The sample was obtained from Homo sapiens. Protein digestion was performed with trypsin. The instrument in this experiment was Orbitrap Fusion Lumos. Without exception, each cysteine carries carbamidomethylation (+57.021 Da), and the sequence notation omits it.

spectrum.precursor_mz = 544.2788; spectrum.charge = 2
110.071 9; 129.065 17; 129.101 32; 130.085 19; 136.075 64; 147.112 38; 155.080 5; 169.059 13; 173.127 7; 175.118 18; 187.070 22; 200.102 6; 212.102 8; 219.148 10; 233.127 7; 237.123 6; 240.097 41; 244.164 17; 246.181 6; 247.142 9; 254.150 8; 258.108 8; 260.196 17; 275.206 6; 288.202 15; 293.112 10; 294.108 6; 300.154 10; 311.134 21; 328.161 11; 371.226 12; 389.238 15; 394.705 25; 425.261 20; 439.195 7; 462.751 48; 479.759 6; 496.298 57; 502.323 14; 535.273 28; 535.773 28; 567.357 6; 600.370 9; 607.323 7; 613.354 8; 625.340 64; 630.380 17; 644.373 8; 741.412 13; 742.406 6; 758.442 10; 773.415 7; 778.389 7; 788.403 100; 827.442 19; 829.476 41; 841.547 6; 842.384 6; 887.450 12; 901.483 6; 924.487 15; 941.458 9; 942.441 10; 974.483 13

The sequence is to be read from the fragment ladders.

At charge 2+, a precursor m/z of 544.2788 gives a neutral mass of 1086.543 Da.

y series read C-terminus first; origin at water plus a proton (19.018):
y1 175.118: +156.100 = R
y2 288.202: +113.084 = L/I
y3 425.261: +137.059 = H
y4 496.298: +71.037 = A
y5 625.340: +129.042 = E
y6 788.403: +163.063 = Y
y7 901.483: +113.080 = L/I
Delta (MH+ - last y): 186.07 = a gap, perhaps W, or A + D, or E + G

b series, read from the N-terminus, beginning at a proton (1.007):
b ion 187.070: +186.063 = a gap, perhaps W, or A + D, or E + G
b ion 300.154: +113.084 = L/I

From these steps alone: <186.063>LYEAHLR. Any L could be I.

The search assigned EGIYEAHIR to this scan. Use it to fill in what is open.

186.063 = EG (calculated 186.064)
The peptide's calculated mass is 1086.546 Da.

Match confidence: near certain
Interpreted peaks:
ion	m/z
Imm-H	110.07
Imm-Y	136.08
b2-H2O	169.06
y1	175.12
b2	187.07
y2	288.20
int. YE	293.11
b3	300.15
y6^2	394.71
y3	425.26
y8^2	479.76
y4	496.30
precursor-H2O^2	535.27
precursor-H2O^2 13C	535.77
y5-H2O	607.32
y5	625.34
y6	788.40
y7	901.48